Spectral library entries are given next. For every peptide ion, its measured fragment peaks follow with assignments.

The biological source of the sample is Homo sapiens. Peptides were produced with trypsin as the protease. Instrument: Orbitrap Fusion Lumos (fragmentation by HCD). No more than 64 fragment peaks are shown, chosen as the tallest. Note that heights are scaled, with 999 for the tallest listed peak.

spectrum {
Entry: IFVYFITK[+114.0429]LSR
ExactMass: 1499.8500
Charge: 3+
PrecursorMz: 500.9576
Peak | M/Z | relative abundance | Ion
1 | 136.08 | 130 | Y immonium
2 | 159.24 | 80 | 
3 | 178.22 | 999 | 
4 | 233.16 | 303 | a(2)
5 | 235.15 | 111 | 
6 | 261.16 | 101 | b(2)
7 | 363.85 | 98 | 
8 | 375.24 | 126 | y(3)
9 | 410.21 | 121 | internal-FVY
10 | 617.37 | 125 | y(4)
11 | 718.42 | 423 | y(5)
12 | 719.41 | 135 | 
13 | 831.50 | 250 | y(6)
14 | 978.57 | 247 | y(7)
15 | 1141.63 | 170 | y(8)
}
Estimated confidence: confident